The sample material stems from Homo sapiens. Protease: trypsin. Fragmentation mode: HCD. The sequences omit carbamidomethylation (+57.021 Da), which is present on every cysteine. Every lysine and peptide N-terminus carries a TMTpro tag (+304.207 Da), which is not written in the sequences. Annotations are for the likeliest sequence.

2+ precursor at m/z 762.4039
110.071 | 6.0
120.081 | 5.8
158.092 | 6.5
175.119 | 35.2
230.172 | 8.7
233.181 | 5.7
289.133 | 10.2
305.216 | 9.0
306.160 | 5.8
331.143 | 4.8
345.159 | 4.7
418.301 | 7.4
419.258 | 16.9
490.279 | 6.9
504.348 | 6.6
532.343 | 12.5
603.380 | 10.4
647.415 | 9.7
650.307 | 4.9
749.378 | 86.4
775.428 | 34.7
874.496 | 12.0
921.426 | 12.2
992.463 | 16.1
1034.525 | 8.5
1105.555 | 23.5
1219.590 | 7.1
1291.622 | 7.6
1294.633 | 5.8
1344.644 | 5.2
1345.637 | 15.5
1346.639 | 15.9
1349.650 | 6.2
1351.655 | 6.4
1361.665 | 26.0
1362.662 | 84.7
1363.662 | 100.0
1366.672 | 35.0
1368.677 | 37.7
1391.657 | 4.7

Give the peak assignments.
175.12: y1, 306.16: y2, 490.28: y4, 650.31: y5, 749.38: y6, 921.43: y8, 992.46: y9, 419.26: b1, 532.34: b2, 603.38: b3, 775.43: b5, 874.50: b6, 1034.53: b7, 1105.56: b8, 158.09: y1-NH3, 289.13: y2-NH3, 504.35: a2, 331.14: internal-VCA, 345.16: internal-CAI, 305.22: tag ion

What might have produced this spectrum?
NLAGDVCAIMR
Chance of being right: 99%

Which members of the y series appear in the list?
y1, y2, y4, y5, y6, y8 and y9.